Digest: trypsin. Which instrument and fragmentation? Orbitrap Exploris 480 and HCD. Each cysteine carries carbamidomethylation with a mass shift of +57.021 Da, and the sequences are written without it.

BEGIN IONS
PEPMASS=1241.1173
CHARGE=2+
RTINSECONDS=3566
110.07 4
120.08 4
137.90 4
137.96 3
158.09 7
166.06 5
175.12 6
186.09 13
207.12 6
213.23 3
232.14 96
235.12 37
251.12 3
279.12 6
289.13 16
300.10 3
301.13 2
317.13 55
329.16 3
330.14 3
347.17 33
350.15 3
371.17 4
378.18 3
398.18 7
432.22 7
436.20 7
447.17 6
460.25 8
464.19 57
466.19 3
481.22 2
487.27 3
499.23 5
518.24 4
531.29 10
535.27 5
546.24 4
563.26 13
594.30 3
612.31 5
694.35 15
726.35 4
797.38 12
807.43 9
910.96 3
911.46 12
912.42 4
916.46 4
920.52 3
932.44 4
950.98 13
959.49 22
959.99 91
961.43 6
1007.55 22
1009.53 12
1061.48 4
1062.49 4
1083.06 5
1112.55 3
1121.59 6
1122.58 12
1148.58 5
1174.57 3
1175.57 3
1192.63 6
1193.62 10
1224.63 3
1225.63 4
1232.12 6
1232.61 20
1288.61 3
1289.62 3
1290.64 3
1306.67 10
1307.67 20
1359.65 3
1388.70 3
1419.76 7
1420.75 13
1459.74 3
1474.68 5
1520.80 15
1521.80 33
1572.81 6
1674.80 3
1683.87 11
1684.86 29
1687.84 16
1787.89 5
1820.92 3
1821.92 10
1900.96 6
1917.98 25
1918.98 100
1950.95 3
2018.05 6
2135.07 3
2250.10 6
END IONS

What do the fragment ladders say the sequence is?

The precursor appears at m/z 1241.1173 with charge 2+; its neutral mass is 2480.220 Da.

y-ion series, C-terminus onward, starting at 19.018 (water plus a proton):
y1 175.12: +156.10 = R
y2 232.14: +57.02 = G
y3 347.17: +115.03 = a mass that would fit D
y4 460.25: +113.08 = L/I
y5 531.29: +71.04 = A
y6 694.35: +163.06 = Y
y7 807.43: +113.08 = L/I
y8 920.52: +113.09 = L/I
y9 1007.55: +87.03 = S
y10 1122.58: +115.03 = a mass that would fit D
y11 1193.62: +71.04 = A
y12 1307.67: +114.05 = N
y13 1420.75: +113.08 = L/I
y14 1521.80: +101.05 = T
y15 1684.86: +163.06 = Y
y16 1821.92: +137.06 = H
y17 1918.98: +97.06 = P
y18 2018.05: +99.07 = V
Last y ion to MH+: 463.18 = a stretch that the mass alone does not identify

b series, read from the N-terminus, starting from a proton (1.007):
b2 186.09: +185.08 = possibly A + N, or G + Q
b3 317.13: +131.04 = M
b4 464.19: +147.06 = F
b5 563.26: +99.07 = V
b7 797.38: +234.12 = possibly A + Y, or F + S, or H + P
b9 1061.48: +264.10 = possibly T + Y
b10 1174.57: +113.09 = L/I
b11 1288.61: +114.04 = N
b12 1359.65: +71.04 = A
b13 1474.68: +115.03 = a mass that would fit D
b15 1674.80: +200.12 = possibly L/I + S, or T + V
b16 1787.89: +113.09 = L/I
b17 1950.95: +163.06 = Y
b19 2135.07: +184.12 = possibly A + L/I
b20 2250.10: +115.03 = a mass that would fit D
Final b -> MH+ less water: 213.12 = possibly G + R, or N + V

Result: <gap 185.08>MFVPHYTLNA<gap 115.03>SLLYAL<gap 115.03>GR, incomplete where a mass is shown. Any L could be I.

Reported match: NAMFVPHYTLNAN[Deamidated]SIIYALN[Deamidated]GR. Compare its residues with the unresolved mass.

NA weighs 185.080, for the gap of 185.08.
N[Deamidated] weighs 115.027, for the gap of 115.03.
N[Deamidated] weighs 115.027, for the gap of 115.03.
Calculated mass 2480.216 Da; observed 2480.220 Da.

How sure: confident
Fragment annotation: 110.07 = Imm-H; 120.08 = Imm-F; 158.09 = a2; 175.12 = y1; 186.09 = b2; 207.12 = int. PH-CO; 232.14 = y2; 235.12 = int. PH; 251.12 = int. MF-CO; 279.12 = int. MF; 289.13 = a3; 300.10 = b3-NH3; 301.13 = int. HY; 317.13 = b3; 329.16 = y3-H2O; 330.14 = y3-NH3; 347.17 = y3; 350.15 = int. AMF; 378.18 = int. MFV; 398.18 = int. PHY; 436.20 = a4; 447.17 = b4-NH3; 460.25 = y4; 464.19 = b4; 499.23 = int. PHYT; 531.29 = y5; 535.27 = a5; 546.24 = b5-NH3; 563.26 = b5; 612.31 = int. PHYTL; 694.35 = y6; 726.35 = int. PHYTLN; 797.38 = b7; 807.43 = y7; 911.46 = y16++; 920.52 = y8; 950.98 = y17-H2O++; 959.99 = y17++; 1007.55 = y9; 1009.53 = y18++; 1061.48 = b9; 1062.49 = b9 isotope; 1083.06 = y19++; 1122.58 = y10; 1148.58 = y20++; 1174.57 = b10; 1175.57 = y21-NH3++; 1193.62 = y11; 1232.12 = parent-H2O++; 1232.61 = parent-NH3++; 1288.61 = b11; 1289.62 = b11 isotope; 1290.64 = y12-NH3; 1307.67 = y12; 1359.65 = b12; 1420.75 = y13; 1474.68 = b13; 1521.80 = y14; 1674.80 = b15; 1684.86 = y15; 1787.89 = b16; 1821.92 = y16; 1900.96 = y17-H2O; 1918.98 = y17; 1950.95 = b17; 2018.05 = y18; 2135.07 = b19; 2250.10 = b20